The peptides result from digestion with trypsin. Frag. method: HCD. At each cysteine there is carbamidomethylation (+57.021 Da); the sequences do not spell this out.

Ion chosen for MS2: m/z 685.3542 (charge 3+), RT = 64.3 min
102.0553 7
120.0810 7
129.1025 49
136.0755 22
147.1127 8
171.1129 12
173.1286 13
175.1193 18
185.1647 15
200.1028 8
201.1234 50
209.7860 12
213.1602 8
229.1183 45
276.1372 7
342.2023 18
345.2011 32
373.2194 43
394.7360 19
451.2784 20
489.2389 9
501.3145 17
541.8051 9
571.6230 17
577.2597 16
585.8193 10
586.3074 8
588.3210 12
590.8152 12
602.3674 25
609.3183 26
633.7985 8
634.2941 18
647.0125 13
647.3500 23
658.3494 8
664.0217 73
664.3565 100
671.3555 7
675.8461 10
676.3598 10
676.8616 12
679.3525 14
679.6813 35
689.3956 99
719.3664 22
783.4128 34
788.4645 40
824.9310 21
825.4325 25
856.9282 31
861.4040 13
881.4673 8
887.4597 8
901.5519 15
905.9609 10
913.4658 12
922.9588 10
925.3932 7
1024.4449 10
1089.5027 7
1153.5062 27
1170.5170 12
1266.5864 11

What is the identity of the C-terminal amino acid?
It is arginine (R).

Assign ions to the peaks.
102.0553: imm E; 136.0755: imm Y; 175.1193: y1; 185.1647: internal-LV-CO; 201.1234: a2; 213.1602: internal-LV; 229.1183: b2; 276.1372: internal-M[Oxidation]K; 342.2023: b3; 345.2011: y6++; 373.2194: y3; 394.7360: y7++; 451.2784: y8++; 489.2389: b4; 501.3145: y4; 571.6230: y14+++; 577.2597: b9++; 588.3210: y10-H2O++; 602.3674: y5; 609.3183: y15+++; 633.7985: b10++; 647.0125: y16+++; 647.3500: y16+++ 13C; 664.0217: precursor-CH4SO+++; 664.3565: precursor-CH4SO+++ 13C; 679.3525: precursor-H2O+++; 679.6813: precursor-NH3+++; 689.3956: y6; 719.3664: y12++; 783.4128: y13++; 788.4645: y7; 824.9310: y14-CH4SO++; 825.4325: y14-CH4SO++ 13C; 856.9282: y14++; 861.4040: b7; 901.5519: y8; 913.4658: y15++; 1153.5062: b9; 1266.5864: b10

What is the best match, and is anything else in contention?
DLIM[Oxidation]KEDYELVSTKPTR
How sure: 0.99